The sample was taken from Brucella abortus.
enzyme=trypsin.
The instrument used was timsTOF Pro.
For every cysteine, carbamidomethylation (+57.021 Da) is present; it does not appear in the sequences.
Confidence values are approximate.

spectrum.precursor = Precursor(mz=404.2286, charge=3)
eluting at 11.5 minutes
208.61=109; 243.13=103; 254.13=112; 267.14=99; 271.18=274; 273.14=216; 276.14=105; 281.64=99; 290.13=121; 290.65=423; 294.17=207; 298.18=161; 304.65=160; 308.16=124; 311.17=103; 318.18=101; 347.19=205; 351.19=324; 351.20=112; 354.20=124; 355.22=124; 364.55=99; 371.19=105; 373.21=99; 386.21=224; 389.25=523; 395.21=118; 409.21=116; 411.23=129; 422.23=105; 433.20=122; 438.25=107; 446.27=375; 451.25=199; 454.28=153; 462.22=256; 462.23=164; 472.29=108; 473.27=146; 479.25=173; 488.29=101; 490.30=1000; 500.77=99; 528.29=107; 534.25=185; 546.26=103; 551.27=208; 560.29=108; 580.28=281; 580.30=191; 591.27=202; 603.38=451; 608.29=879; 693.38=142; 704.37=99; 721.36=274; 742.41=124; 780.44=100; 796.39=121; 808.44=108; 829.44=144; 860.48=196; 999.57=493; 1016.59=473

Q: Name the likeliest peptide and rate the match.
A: GHRQELTTIR - 99%

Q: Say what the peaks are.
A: int EL = 243.13 | y2-NH3 = 271.18 | int HR = 294.17 | b5 2+ = 304.65 | b3 = 351.19 | int QEL = 371.19 | y3 = 389.25 | y7-NH3 2+ = 422.23 | a4 = 451.25 | b4-NH3 = 462.22 | b8 2+ = 462.23 | y4-H2O = 472.29 | y4-NH3 = 473.27 | b4 = 479.25 | y4 = 490.30 | int HRQE = 551.27 | b5-NH3 = 591.27 | y5 = 603.38 | b5 = 608.29 | a6 = 693.38 | b6 = 721.36 | y7 = 860.48 | y8-NH3 = 999.57 | y8 = 1016.59